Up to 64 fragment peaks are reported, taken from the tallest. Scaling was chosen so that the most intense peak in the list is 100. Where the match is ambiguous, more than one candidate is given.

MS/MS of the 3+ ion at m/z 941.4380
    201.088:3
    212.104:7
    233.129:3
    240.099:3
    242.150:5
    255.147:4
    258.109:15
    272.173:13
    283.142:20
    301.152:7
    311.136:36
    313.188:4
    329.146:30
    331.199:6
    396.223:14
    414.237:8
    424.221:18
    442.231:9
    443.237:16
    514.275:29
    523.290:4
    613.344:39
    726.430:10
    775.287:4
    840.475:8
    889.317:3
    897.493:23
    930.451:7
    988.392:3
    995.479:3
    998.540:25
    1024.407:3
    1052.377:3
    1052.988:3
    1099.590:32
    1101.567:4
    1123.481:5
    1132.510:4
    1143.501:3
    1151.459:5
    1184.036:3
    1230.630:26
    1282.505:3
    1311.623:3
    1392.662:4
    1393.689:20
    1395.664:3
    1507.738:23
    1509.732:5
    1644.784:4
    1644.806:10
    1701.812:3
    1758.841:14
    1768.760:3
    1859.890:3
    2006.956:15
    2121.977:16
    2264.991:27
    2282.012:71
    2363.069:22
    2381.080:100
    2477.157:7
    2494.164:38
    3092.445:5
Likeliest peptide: EAGAIVC(cam)DFTGGHNYMTTGNIVAGNPR [very high, 99%]
Calculated mass: 2821.2912 Da; Source protein: Inositol-1-monophosphatase (suhB, A0A126PKM2); Location: 222-248; Species: Enterobacter cloacae; Stretches of unproven order: E1-A2, G24-N25, P26-R27
What each peak is: 2381.080 y22 | 2282.012 y21 | 613.344 y6 | 2494.164 y23 | 311.136 b4-H2O | 1099.590 y11 | 329.146 b4 | 514.275 y5 | 2264.991 y21-NH3 | 1230.630 y12 | 998.540 y10 | 1507.738 y14 | 897.493 y9 | 2363.069 b23-NH3 | 1393.689 y13 | 424.221 b5-H2O | 443.237 y4 | 2121.977 y20 | 258.109 b3 | 2006.956 y19 | 1758.841 y17 | 272.173 y2 | 726.430 y7 | 442.231 b5 | 414.237 a5 | 840.475 y8 | 2477.157 y23-NH3 | 301.152 a4 | 930.451 y18 2+ | 212.104 internal NP | 242.150 internal GAI | 523.290 b6-H2O | 255.147 y2-NH3 | 1644.784 y15 | 313.188 internal AGAI | 1132.510 y21-H2O 2+ | 1701.812 y16 | 201.088 b2 | 240.099 b3-H2O | 1052.988 y20-NH3 2+ | 1311.623 y25 2+ | 1859.890 y18

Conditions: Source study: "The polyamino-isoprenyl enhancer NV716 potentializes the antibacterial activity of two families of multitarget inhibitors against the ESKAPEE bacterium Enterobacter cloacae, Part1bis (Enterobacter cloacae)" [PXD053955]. The material is from Enterobacter cloacae. Recorded for this sample: strain: ATCC 23355; material: cell lysate; extract: streptavidin enrichment of click-labelled proteins. Protease used: trypsin. Note that the instrument was Q Exactive Plus. Processing: isotope clusters collapsed and converted to charge 1; other peaks left as measured.